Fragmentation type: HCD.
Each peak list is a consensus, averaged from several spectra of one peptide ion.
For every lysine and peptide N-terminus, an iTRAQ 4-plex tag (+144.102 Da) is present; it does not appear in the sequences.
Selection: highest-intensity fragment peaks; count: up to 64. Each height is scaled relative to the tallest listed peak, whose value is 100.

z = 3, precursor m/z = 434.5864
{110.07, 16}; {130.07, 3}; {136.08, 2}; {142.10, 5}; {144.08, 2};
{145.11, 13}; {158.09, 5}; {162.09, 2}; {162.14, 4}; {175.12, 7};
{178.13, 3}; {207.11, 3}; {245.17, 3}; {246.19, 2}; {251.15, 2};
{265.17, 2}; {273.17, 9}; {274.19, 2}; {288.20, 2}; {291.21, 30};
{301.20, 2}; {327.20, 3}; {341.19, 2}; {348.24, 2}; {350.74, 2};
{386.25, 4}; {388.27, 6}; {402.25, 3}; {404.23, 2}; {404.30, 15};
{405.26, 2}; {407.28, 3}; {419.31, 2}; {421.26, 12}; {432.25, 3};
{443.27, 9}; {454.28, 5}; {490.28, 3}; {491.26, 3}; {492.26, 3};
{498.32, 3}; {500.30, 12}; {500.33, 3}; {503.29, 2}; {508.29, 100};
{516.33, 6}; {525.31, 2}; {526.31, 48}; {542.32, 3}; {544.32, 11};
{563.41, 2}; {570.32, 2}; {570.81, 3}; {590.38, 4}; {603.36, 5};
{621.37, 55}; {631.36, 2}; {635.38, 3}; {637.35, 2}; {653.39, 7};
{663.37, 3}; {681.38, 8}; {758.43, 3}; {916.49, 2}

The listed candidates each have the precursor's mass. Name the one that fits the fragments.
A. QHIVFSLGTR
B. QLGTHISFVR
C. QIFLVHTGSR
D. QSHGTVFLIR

Choice B (QLGTHISFVR).

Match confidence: very strong
Peak assignments: 175.12: y1; 274.19: y2; 421.26: y3; 508.29: y4; 621.37: y5; 758.43: y6; 916.49: y8; 273.17: b1; 386.25: b2; 443.27: b3; 544.32: b4; 681.38: b5; 341.19: b5++; 158.09: y1-NH3; 404.23: y3-NH3; 490.28: y4-H2O; 491.26: y4-NH3; 603.36: y5-H2O; 526.31: b4-H2O; 663.37: b5-H2O; 432.25: b7-H2O++; 245.17: a1; 516.33: a4; 653.39: a5; 251.15: internal HI; 110.07: imm. H; 145.11: whole tag